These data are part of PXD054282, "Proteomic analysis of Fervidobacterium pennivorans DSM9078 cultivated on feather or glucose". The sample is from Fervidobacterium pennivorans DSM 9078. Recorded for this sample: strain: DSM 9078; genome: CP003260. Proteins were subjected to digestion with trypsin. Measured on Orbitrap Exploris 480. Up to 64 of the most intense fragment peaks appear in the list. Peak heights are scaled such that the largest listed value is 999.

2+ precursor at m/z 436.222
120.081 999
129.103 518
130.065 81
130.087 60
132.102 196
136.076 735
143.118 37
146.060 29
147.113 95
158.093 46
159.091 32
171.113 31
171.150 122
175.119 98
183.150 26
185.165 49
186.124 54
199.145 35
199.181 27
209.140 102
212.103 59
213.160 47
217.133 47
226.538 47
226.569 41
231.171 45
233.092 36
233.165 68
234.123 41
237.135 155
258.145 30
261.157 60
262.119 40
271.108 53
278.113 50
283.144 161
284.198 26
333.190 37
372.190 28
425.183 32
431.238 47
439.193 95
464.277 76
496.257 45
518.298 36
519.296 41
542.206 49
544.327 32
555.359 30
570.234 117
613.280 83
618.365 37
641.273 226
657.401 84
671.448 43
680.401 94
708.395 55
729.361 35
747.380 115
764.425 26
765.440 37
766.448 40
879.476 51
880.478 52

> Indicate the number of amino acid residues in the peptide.
8 residues.

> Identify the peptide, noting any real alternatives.
HVSDMAVL (0.98)

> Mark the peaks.
mz,ion
641.273,b6
132.102,y1
237.135,b2
570.234,b5
209.140,a2
439.193,b4
613.280,a6
213.160,y2-H2O
231.171,y2
284.198,y3-H2O

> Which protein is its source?
Probable glycine dehydrogenase (decarboxylating) subunit 2 (gcvPB, H9UCE6), residues 342 to 349.

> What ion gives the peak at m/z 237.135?
The peak at m/z 237.135 is assigned to b2, which represents the first 2 residues (HV), charge 1+.

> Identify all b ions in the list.
b2, b4, b5 and b6.

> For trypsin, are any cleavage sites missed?
No missed sites.